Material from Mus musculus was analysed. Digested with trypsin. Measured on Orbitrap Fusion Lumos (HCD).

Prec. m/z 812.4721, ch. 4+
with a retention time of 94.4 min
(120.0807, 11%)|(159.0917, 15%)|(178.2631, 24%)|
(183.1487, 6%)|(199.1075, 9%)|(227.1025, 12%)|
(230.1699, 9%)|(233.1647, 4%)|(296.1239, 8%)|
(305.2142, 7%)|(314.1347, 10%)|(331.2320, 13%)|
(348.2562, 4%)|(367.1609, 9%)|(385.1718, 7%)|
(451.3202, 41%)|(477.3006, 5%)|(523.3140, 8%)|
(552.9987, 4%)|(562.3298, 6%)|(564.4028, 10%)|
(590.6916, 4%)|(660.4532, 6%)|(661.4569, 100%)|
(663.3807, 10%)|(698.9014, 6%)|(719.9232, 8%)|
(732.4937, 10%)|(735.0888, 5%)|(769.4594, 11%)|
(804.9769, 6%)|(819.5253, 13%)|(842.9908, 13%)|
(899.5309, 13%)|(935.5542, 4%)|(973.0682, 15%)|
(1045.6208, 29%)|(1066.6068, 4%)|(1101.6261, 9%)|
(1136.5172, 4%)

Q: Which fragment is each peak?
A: {"imm F": 120.0807, "imm W": 159.0917, "int PE-CO": 199.1075, "int PE": 227.1025, "int PES-H2O": 296.1239, "intact tag": 305.2142, "int PES": 314.1347, "y3^2": 331.2320, "int APES": 385.1718, "y1": 451.3202, "y7^2": 523.3140, "b9^3": 562.3298, "y2": 564.4028, "y3": 661.4569, "b6^2": 663.3807, "b7^2": 719.9232, "y4": 732.4937, "b8^2": 769.4594, "y5": 819.5253, "b9^2": 842.9908, "b10^2": 899.5309, "b11^2": 973.0682, "y7": 1045.6208, "b13^2": 1101.6261}

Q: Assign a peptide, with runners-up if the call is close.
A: ESK[TMTpro]K[TMTpro]EDLVFIFWAPESAPLK[TMTpro]
Chance of being right: 99%

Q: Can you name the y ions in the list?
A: y1, y2, y3, y4, y5 and y7.

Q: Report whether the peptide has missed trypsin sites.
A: Missed cleavages: 2; C-terminal to K3 and K4.

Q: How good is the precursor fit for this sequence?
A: Against the calculated m/z of 812.4703, the error is +2.2 ppm.

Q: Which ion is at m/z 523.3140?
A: m/z 523.3140 is identified as y7^2, representing the last 7 residues (PESAPLK), charge 2+.